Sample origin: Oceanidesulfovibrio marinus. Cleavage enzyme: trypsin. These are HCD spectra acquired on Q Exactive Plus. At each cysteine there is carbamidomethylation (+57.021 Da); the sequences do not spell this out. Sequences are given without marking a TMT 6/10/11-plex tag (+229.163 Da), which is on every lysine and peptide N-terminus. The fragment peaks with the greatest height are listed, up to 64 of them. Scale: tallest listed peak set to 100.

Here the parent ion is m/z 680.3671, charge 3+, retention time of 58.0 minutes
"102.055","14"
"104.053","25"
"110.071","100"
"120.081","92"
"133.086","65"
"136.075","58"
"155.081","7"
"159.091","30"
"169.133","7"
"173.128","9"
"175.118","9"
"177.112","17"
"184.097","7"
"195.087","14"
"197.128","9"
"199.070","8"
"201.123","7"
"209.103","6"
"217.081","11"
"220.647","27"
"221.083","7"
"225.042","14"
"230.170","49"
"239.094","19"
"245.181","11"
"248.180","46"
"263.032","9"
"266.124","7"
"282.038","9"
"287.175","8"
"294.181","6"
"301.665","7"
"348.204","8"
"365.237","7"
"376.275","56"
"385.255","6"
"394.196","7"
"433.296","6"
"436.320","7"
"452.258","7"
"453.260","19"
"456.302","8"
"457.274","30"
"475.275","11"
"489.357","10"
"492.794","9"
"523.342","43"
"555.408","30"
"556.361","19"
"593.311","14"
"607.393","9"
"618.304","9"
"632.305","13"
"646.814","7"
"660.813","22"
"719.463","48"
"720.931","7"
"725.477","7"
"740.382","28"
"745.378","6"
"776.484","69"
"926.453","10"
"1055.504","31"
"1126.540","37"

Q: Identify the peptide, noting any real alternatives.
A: YAEFWEAHGPVFK
Posterior probability: 0.99

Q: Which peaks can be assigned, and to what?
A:
102.055,imm E
110.071,imm H
120.081,imm F
136.075,imm Y
155.081,int(GP)
159.091,imm W
169.133,int(PV-CO)
195.087,int(HG)
197.128,int(PV)
209.103,int(AH)
230.170,tag ion
266.124,int(AHG)
365.237,a1
376.275,y1
457.274,y6^2+
492.794,y7^2+
523.342,y2
593.311,b3
632.305,b8^2+
660.813,b9^2+
719.463,y4
740.382,b4
776.484,y5
926.453,b5
1055.504,b6
1126.540,b7